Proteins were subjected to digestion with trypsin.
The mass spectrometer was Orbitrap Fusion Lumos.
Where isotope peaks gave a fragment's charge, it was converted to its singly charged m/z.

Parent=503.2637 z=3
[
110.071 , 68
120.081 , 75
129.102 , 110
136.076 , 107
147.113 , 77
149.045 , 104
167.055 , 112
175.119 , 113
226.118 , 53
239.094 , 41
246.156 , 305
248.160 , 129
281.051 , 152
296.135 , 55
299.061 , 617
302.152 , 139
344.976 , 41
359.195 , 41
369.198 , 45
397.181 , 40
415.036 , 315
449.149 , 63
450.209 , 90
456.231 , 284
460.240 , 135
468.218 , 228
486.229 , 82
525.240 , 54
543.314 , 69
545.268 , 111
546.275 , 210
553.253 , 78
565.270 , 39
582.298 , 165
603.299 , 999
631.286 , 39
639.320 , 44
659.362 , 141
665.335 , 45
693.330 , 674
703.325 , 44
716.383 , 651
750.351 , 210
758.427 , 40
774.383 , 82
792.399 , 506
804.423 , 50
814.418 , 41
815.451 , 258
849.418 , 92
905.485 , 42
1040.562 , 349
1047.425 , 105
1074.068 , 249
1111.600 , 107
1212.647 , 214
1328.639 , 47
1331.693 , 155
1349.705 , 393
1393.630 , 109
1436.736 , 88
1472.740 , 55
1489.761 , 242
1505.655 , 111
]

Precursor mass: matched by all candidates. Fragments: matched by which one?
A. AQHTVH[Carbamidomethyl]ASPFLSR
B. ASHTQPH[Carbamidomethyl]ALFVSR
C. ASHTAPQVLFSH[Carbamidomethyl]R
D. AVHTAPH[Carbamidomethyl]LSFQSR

It is C, ASHTAPQVLFSH[Carbamidomethyl]R. Matched b and y ions: 2 for A, 8 for B, 19 for C and 3 for D.

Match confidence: 90%
Explained peaks: 175.119 = y1+ | 369.198 = y2+ | 456.231 = y3+ | 603.299 = y4+ | 302.152 = y4++ | 716.383 = y5+ | 815.451 = y6+ | 1040.562 = y8+ | 1111.600 = y9+ | 1212.647 = y10+ | 1349.705 = y11+ | 1436.736 = y12+ | 296.135 = b3+ | 397.181 = b4+ | 468.218 = b5+ | 565.270 = b6+ | 693.330 = b7+ | 792.399 = b8+ | 905.485 = b9+ | 1331.693 = y11-H2O+ | 450.209 = b5-H2O+ | 774.383 = b8-H2O+ | 665.335 = a7+ | 226.118 = int PQ | 110.071 = imm H | 120.081 = imm F